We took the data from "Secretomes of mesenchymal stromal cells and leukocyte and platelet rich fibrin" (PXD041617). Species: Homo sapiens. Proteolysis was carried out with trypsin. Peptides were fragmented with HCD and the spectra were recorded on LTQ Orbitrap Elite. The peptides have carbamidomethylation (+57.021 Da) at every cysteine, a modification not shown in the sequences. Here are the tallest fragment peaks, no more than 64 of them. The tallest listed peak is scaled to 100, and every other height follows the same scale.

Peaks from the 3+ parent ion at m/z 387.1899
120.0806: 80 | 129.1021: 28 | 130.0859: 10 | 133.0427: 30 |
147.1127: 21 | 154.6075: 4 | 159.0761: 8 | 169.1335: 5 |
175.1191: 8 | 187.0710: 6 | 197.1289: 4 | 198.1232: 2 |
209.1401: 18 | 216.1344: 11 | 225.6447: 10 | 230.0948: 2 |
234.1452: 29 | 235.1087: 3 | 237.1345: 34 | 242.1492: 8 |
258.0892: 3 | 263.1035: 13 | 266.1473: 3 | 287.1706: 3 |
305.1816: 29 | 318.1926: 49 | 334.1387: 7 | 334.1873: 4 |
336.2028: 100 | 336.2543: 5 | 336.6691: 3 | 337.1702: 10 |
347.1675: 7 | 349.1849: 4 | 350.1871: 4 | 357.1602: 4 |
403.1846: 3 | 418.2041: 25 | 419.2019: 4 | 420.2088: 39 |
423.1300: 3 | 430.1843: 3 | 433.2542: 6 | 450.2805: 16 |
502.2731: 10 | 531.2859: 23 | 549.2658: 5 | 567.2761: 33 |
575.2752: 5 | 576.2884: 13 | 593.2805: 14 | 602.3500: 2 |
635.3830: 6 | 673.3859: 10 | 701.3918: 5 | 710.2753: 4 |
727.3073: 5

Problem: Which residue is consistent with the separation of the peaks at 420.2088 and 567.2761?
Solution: The step is 147.0673; phenylalanine (F) has residue mass 147.0684 and matches it.

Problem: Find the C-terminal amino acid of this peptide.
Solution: K = lysine.

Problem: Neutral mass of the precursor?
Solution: The m/z less the proton mass (1.00728), all multiplied by 3, is 1158.548 Da.

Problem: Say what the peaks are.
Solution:
m/z 120.0806: immonium F
m/z 129.1021: y1-H2O
m/z 130.0859: y1-NH3
m/z 133.0427: immonium C(cam)
m/z 147.1127: y1
m/z 159.0761: int. AS
m/z 169.1335: int. VP-CO
m/z 187.0710: int. DA
m/z 197.1289: int. VP
m/z 209.1401: a2
m/z 216.1344: y2-H2O
m/z 230.0948: int. PC-CO
m/z 234.1452: y2
m/z 235.1087: int. FD-CO
m/z 237.1345: b2
m/z 258.0892: int. PC
m/z 263.1035: int. FD
m/z 287.1706: y3-H2O
m/z 305.1816: y3
m/z 318.1926: b3-H2O
m/z 334.1387: int. FDA
m/z 336.2028: b3
m/z 357.1602: int. VPC
m/z 403.1846: y4-NH3
m/z 420.2088: y4
m/z 423.1300: int. CFD
m/z 433.2542: b4
m/z 549.2658: y5-H2O
m/z 567.2761: y5
m/z 575.2752: b5-H2O
m/z 593.2805: b5
m/z 710.2753: y6-NH3
m/z 727.3073: y6

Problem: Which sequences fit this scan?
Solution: HVVPCFDASK (high)

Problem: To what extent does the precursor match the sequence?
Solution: The computed m/z is 387.1903; the error is therefore -1.1 ppm.

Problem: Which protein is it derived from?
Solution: Filamin-A (FLNA, P21333), residues 1153 to 1162.

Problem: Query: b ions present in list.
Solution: b2, b3, b4 and b5.